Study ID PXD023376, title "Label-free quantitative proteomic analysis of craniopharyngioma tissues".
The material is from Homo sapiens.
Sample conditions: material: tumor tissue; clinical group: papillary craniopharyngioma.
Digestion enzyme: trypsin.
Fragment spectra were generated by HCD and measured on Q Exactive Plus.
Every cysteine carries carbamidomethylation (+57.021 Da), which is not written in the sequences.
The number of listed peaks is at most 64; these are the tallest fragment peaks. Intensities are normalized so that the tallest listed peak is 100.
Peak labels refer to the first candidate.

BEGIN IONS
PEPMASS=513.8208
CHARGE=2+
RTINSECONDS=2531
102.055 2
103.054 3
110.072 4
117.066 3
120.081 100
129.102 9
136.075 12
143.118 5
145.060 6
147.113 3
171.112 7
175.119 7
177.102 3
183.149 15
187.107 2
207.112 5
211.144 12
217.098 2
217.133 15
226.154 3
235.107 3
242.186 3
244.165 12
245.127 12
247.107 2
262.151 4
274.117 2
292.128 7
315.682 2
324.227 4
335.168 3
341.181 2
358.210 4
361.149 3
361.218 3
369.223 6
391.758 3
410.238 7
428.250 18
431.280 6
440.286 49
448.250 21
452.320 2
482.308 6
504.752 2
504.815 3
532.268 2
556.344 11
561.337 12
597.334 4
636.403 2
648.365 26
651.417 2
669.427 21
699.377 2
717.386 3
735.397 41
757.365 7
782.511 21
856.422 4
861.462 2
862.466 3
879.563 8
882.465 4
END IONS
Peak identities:
y1 +K: 147.11
y2 +P: 244.17
y4 +PS: 428.25
y5 +K: 556.34
y6 +L: 669.43
y7 +L: 782.51
y7 2+: 391.76
y8 +P: 879.56
y8 2+: 440.29
b2 +FP: 245.13
b3 +L: 358.21
y1-H2O: 129.10
y2-H2O: 226.15
y4-H2O: 410.24
y6-H2O: 651.42
y8-H2O 2+: 431.28
a2: 217.13
p-H2O 2+: 504.82
internal PL-CO: 183.15
internal PL: 211.14
internal LK: 242.19
internal PLL: 324.23
internal PLLK: 452.32
internal PLLKPS: 636.40
immonium F: 120.08
Putative IDs: {"FPLLKPSPK": "high, 99%"}
Mods: none | Formula: C51H83N11O11 | Calculated mass: 1025.6274 Da | Error: -0.3 ppm | Intensity explained: 59% | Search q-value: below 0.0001 | Protein match: Isoleucine--tRNA ligase, mitochondrial (IARS2, Q9NSE4) | Order not shown by the fragments: P6-S7
Apparently also in the isolation window: SGFSSISVSR, 2+, precursor 513.76. Ions: b2 145.06, y1 175.12, y2 262.15, b3 292.13, y3 361.22, y4 448.25, y5 561.34, y6 648.37, y7 735.40, y8 882.47